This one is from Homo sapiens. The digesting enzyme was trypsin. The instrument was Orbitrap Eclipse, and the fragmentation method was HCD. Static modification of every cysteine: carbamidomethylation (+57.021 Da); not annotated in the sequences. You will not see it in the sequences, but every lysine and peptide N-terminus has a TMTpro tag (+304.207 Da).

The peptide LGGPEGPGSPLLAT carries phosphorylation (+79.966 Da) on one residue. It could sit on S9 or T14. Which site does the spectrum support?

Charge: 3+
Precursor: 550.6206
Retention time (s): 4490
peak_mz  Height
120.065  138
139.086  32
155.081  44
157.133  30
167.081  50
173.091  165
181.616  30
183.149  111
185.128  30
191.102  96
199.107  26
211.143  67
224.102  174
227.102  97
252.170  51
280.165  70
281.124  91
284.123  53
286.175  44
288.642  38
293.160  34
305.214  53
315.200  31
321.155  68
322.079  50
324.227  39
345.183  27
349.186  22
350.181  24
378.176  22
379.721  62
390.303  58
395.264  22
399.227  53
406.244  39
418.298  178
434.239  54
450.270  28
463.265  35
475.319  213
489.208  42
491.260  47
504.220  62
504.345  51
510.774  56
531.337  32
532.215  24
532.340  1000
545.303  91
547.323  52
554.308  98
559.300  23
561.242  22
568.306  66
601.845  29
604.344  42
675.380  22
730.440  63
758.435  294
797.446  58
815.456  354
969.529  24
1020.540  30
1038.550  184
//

ion(s): y1 at 120.065 and y2 at 191.102 | fits: S9 | does not fit: T14. Site: S9. Peptide: LGGPEGPGS[Phospho]PLLAT.

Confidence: firm
Annotated peaks: 532.340 [b3] | 815.456 [b6] | 758.435 [b5] | 475.319 [b2] | 1038.550 [b9-H3PO4] | 418.298 [b1] | 173.091 [y2-H2O] | 120.065 [y1] | 183.149 [internal PL-CO] | 227.102 [internal PE] | 191.102 [y2] | 211.143 [internal PL] | 730.440 [a5] | 390.303 [a1] | 797.446 [b6-H2O] | 284.123 [internal GPE] | 305.214 [cleaved tag] | 504.345 [a3] | 322.079 [internal PGS[Phospho]] | 155.081 [internal GP] | 286.175 [y3-H2O] | 324.227 [internal PLL] | 1020.540 [y11-H3PO4] | 157.133 [internal LA-CO] | 185.128 [internal LA] | 199.107 [internal PE-CO] | 969.529 [b8] | 532.215 [internal PGS[Phospho]PL] | 395.264 [internal PLLA]